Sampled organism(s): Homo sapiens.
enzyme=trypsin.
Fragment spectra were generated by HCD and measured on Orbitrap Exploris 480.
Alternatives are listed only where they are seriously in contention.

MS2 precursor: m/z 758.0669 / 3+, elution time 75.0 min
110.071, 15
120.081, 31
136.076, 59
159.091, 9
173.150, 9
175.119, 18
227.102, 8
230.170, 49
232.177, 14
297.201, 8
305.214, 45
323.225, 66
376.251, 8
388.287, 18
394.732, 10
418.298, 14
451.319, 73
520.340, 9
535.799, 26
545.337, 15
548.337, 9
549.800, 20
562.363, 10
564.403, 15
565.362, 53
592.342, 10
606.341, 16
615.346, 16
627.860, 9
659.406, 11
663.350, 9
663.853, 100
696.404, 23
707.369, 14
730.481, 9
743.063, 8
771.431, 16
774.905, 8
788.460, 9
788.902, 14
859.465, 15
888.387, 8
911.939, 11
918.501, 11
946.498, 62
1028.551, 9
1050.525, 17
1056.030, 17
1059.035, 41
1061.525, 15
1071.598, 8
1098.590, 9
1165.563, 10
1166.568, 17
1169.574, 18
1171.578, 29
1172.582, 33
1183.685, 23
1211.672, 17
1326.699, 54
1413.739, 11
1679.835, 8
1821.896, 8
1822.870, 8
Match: (tmtpro)-TRPEFYLN(deam)SYMNK(tmtpro) (prob. 99%)
Calculated mass: 2271.1855 Da
Explained intensity: 55%
Backbone bonds with an ion: 9 of 12
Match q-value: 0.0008
From protein: Collagen alpha-3(VI) chain (COL6A3, P12111)
Location: 1076-1088
Stretches of unproven order: T1-R2, P3-E4, F5-Y6
Peak assignments:
ion	m/z
y_1	451.319
y_2	565.362
y_3	696.404
y_4	859.465
y_5	946.498
y_6	1061.525
b_2	562.363
b_4	788.460
b_4^2+	394.732
b_6	1098.590
b_6^2+	549.800
b_7	1211.672
b_7^2+	606.341
b_8	1326.699
b_8^2+	663.853
b_9	1413.739
b_9^2+	707.369
b_10^2+	788.902
y_2-NH3	548.337
b_2-NH3	545.337
b_4-NH3	771.431
b_5-NH3	918.501
a_7	1183.685
internal PE	227.102
imm F	120.081
imm Y	136.076
cleaved tag	305.214